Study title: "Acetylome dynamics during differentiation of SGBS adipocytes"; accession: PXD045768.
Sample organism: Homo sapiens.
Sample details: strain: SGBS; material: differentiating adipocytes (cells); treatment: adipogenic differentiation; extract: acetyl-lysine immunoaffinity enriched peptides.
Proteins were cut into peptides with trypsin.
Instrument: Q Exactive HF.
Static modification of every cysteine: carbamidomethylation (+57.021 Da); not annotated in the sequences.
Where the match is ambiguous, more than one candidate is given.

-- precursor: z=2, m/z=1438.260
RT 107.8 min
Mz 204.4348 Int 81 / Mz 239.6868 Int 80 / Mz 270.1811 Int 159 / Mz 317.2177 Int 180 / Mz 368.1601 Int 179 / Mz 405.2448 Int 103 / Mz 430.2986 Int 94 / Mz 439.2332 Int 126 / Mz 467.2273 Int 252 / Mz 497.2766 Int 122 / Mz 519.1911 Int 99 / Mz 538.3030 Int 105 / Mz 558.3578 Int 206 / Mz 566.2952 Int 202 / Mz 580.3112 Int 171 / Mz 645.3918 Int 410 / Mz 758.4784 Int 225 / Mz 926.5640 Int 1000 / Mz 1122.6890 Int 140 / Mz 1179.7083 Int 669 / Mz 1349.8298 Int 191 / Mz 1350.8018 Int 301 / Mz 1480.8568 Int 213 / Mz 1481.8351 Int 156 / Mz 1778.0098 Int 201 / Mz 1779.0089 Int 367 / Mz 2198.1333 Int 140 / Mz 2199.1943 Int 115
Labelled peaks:
| m/z | ion |
|---|---|
| 317.2177 | y2 |
| 430.2986 | y3 |
| 558.3578 | y5 |
| 645.3918 | y6 |
| 758.4784 | y7 |
| 926.5640 | y9 |
| 1122.6890 | y11 |
| 1179.7083 | y12 |
| 1349.8298 | y14 |
| 1480.8568 | y15 |
| 1778.0098 | y18 |
| 270.1811 | b3 |
| 580.3112 | b5 |
| 368.1601 | internal GYF |
| 467.2273 | internal VGYF |
| 1779.0089 | y18 13C |
Peptide: IVGYFVSGCDPSIMGIGPVPAISGALK[+42.0106]K (prob. 90%)
Modified residues: acetylation on K27
Molecular formula: C131H211N31O37S2
Explained intensity: 74%
Backbone bonds with an ion: 13 of 27
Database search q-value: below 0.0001
From protein: 3-ketoacyl-CoA thiolase, mitochondrial (ACAA2, P42765)
Residues: 279-306
Measured neutral mass: 2874.505 Da